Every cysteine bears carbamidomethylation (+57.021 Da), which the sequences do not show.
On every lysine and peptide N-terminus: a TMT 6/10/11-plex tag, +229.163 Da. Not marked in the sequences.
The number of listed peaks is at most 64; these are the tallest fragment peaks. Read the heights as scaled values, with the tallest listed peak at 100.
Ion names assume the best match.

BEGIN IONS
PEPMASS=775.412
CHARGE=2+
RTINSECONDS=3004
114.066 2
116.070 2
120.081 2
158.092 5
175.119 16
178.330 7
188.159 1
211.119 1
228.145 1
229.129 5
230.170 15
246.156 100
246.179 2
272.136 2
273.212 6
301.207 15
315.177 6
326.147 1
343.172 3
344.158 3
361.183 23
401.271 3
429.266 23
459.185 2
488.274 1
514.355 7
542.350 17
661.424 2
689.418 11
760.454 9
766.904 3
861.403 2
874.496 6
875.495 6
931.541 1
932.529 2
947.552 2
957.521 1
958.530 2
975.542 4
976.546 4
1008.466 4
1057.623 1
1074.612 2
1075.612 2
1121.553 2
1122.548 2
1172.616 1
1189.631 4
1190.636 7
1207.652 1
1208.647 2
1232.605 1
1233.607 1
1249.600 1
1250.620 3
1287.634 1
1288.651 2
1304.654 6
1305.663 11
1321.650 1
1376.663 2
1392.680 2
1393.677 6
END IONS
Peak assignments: 175.12 = y1, 246.16 = y2, 361.18 = y3, 861.40 = y8, 1008.47 = y9, 1121.55 = y10, 1249.60 = y11, 301.21 = b1, 429.27 = b2, 542.35 = b3, 689.42 = b4, 760.45 = b5, 874.50 = b6, 975.54 = b7, 1074.61 = b8, 1189.63 = b9, 1304.65 = b10, 158.09 = y1-NH3, 228.15 = y2-H2O, 229.13 = y2-NH3, 343.17 = y3-H2O, 344.16 = y3-NH3, 459.19 = y4-NH3, 957.52 = b7-H2O, 958.53 = b7-NH3, 1172.62 = b9-NH3, 1287.63 = b10-NH3, 273.21 = a1, 401.27 = a2, 514.36 = a3, 661.42 = a4, 947.55 = a7, 766.90 = p-NH3^2+, 120.08 = imm. F, 230.17 = intact tag, 976.55 = b7 isotope, 1075.61 = b8 isotope
Best hit: AQIFANTVDN(+0.98)AR
Confidence: almost certain
Mods: deamidation on N10 | Theoretical neutral mass: 1548.8099 Da | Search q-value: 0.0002 | Protein's organism: Homo sapiens | Order not shown by the fragments: none

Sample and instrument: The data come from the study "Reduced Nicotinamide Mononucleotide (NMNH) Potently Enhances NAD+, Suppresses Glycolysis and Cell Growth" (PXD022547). Taxon: Homo sapiens. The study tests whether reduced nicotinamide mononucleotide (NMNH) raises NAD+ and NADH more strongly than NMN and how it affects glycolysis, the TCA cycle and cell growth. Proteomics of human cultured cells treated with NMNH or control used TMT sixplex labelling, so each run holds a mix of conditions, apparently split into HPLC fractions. Protein digestion was performed with trypsin. Recorded with HCD fragmentation (instrument: Orbitrap Fusion Lumos).